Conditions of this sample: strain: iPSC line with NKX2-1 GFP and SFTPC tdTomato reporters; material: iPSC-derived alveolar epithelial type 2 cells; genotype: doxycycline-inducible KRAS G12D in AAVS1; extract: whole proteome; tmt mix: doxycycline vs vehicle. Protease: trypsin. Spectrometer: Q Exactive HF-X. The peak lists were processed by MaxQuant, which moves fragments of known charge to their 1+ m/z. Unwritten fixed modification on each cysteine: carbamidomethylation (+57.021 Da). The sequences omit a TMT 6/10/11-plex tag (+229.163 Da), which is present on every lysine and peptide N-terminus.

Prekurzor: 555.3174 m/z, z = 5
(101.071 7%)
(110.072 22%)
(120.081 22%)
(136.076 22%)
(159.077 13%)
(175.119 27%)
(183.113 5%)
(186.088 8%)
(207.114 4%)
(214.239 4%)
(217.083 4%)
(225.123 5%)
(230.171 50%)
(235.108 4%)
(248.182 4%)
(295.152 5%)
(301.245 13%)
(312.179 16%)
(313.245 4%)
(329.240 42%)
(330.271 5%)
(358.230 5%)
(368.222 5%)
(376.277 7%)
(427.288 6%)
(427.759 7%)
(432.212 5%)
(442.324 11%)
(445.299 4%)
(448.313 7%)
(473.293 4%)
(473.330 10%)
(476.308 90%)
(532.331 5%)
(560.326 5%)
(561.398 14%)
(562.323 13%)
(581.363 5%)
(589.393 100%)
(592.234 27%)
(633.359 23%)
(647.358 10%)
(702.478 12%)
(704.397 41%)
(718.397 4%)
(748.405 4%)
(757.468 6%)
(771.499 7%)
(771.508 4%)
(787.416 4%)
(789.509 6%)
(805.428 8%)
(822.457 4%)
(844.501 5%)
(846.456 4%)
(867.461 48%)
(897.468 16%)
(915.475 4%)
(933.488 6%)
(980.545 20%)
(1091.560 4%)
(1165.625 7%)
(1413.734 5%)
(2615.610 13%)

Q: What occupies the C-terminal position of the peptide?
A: It is arginine (R).

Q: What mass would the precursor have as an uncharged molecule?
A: 2771.551 Da, found by subtracting 1.00728 from the m/z and multiplying the difference by 5.

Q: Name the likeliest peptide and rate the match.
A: VFLISASSKDTGQLYAALHHR
Posterior probability: 99%

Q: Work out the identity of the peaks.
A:
101.071 Q immonium
110.072 H immonium
120.081 F immonium
136.076 Y immonium
159.077 internal SA
175.119 y1
186.088 internal GQ
207.114 internal YA-CO
217.083 internal DT
225.123 y3^2
230.171 intact tag
235.108 internal YA
295.152 y2-NH3
301.245 a1
312.179 y2
329.240 b1
427.288 internal SK-H2O
432.212 y3-NH3
445.299 internal SK
448.313 a2
473.293 internal KD
476.308 b2
532.331 internal SSK
560.326 internal SKD
561.398 a3
562.323 y4
589.393 b3
633.359 y5
647.358 internal SSKD
702.478 b4
704.397 y6
771.499 b5-H2O
789.509 b5
867.461 y7
980.545 y8
1165.625 y10

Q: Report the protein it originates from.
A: Ran-binding protein 3 (RANBP3, Q9H6Z4), residues 487 to 507.

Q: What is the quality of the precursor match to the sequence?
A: That is an error of +0.6 ppm, since the calculated m/z is 555.3170.

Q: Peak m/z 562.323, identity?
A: What appears at m/z 562.323 is y4, namely the last 4 residues (LHHR), charge 1+.

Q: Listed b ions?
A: b1, b2, b3, b4 and b5.